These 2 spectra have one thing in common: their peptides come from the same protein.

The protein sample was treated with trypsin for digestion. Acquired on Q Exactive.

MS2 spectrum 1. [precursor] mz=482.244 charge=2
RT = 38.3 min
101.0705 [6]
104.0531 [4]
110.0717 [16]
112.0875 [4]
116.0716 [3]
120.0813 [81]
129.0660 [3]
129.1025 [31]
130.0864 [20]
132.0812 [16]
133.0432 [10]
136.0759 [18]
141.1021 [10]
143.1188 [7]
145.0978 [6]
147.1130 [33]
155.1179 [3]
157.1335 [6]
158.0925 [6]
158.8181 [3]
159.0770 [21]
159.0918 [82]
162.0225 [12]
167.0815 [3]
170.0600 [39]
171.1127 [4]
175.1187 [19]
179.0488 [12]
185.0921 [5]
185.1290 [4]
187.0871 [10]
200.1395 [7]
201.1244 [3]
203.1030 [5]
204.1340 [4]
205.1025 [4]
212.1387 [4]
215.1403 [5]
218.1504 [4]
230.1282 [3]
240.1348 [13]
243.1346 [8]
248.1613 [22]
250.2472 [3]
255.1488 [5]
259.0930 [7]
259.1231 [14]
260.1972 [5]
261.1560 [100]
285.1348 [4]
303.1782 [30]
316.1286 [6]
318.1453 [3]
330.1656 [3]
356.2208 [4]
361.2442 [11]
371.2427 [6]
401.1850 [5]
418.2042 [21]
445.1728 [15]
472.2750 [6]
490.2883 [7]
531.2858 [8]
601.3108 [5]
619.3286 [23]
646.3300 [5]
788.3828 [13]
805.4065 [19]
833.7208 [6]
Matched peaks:
147.1130 → y1+
248.1613 → y2+
361.2442 → y3+
490.2883 → y4+
619.3286 → y5+
805.4065 → y6+
159.0770 → b2+
129.1025 → y1-H2O+
130.0864 → y1-NH3+
472.2750 → y4-H2O+
601.3108 → y5-H2O+
788.3828 → y6-NH3+
445.1728 → WEE internal
159.0918 → Imm-W
Best match: SAWEELTK
Certainty: 0.99

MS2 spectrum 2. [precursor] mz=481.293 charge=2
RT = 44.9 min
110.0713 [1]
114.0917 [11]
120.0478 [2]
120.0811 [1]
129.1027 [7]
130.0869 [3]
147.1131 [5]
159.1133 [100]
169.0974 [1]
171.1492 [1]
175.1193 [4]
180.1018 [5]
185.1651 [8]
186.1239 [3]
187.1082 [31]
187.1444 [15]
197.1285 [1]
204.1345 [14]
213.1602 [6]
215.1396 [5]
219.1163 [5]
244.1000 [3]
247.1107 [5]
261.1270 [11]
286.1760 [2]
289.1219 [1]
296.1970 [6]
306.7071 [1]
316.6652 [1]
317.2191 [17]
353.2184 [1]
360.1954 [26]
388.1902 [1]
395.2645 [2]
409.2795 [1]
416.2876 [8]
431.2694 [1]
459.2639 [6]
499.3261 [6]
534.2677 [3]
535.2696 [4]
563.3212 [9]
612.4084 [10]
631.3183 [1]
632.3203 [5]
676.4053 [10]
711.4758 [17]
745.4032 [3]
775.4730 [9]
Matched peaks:
147.1131 → y1+
204.1345 → y2+
317.2191 → y3+
416.2876 → y4+
563.3212 → y5+
676.4053 → y6+
775.4730 → y7+
187.1082 → b2+
286.1760 → b3+
129.1027 → y1-H2O+
130.0869 → y1-NH3+
186.1239 → y2-H2O+
499.3261 → y5-CH4SO+
612.4084 → y6-CH4SO+
711.4758 → y7-CH4SO+
169.0974 → b2-H2O+
159.1133 → a2+
185.1651 → VL-CO internal
213.1602 → VL internal
219.1163 → M[Oxidation]V-CO internal
247.1107 → M[Oxidation]V internal
261.1270 → LM[Oxidation] internal
360.1954 → VLM[Oxidation] internal
459.2639 → VVLM[Oxidation] internal
Best match: SVVLM[Oxidation]VLGK
Certainty: 0.99

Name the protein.
M18 family aminopeptidase (TPE_1815, S6A8R5, Treponema pedis).

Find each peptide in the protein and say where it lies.
SAWEELTK (9-16), SVVLMVLGK (81-89).

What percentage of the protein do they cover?
Sequence coverage is 4% (17 of 470 residues).